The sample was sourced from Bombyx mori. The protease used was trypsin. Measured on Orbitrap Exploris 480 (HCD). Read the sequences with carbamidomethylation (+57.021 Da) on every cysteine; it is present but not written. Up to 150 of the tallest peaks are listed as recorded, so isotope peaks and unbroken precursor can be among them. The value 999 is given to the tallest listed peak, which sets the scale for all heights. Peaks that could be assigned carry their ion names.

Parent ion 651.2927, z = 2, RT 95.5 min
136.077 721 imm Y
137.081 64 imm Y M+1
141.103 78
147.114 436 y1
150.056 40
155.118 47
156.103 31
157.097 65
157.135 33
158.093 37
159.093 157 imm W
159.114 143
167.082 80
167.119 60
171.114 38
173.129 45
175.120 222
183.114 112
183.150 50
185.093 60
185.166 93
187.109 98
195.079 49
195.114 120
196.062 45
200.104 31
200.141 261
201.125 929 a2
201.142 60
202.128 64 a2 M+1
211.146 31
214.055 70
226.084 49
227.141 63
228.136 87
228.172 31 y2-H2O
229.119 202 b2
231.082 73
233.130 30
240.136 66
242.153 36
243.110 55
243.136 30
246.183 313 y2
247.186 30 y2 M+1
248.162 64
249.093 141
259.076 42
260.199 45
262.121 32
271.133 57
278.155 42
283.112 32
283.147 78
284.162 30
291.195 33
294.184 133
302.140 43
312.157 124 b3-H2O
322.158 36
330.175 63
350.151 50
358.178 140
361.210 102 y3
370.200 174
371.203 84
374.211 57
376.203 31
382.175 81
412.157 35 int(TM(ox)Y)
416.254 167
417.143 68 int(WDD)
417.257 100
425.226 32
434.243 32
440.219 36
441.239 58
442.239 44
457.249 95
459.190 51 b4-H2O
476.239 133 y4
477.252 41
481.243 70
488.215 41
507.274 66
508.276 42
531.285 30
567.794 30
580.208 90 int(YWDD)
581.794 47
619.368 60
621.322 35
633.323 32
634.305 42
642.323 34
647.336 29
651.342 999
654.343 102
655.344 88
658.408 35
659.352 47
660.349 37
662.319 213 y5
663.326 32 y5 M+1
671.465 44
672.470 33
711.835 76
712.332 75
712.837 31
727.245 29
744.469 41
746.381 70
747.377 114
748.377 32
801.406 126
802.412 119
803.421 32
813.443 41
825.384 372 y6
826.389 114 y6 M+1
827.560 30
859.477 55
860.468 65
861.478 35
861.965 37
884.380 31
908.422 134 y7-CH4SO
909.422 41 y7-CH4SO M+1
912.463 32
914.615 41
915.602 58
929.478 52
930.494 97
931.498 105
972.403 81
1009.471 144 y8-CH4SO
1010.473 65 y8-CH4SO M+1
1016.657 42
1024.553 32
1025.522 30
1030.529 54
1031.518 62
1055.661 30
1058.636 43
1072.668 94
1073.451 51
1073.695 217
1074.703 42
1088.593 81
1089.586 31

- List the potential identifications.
  DLTM(ox)YWDDVK [high]

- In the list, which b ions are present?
  b2.